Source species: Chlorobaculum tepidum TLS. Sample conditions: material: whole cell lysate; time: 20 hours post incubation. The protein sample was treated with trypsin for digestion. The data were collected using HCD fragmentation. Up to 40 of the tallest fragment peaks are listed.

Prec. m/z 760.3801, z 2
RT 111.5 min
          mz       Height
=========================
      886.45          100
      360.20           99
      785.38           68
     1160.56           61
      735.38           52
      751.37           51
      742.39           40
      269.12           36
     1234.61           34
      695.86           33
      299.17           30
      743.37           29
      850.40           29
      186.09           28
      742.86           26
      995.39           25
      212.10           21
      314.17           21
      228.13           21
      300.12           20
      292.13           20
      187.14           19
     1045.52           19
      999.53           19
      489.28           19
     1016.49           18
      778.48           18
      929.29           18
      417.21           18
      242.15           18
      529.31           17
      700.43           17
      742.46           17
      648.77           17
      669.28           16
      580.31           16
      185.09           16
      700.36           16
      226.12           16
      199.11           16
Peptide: ERGEVVDLFDGQR
Confidence: 0.99
PTMs: none; Formula: C64H102N20O23; Mass error: +2.0 ppm; Intensity explained: 45%; Protein: PolyA polymerase family protein (CT0990, Q8KDQ5); Protein's organism: Chlorobaculum tepidum; Precursor neutral mass: 1518.746 Da; Stretches of unproven order: G3-V6, L8-F9, G11-R13
Peak identities:
* 360.20 = y(3)
* 735.38 = y(6)
* 850.40 = y(7)
* 1234.61 = y(11)
* 695.86 = y(12)^2
* 785.38 = b(7)
* 1045.52 = b(9)
* 1160.56 = b(10)
* 269.12 = b(2)-NH3
* 751.37 = parent-H2O^2
* 186.09 = int GQ
* 314.17 = int VVD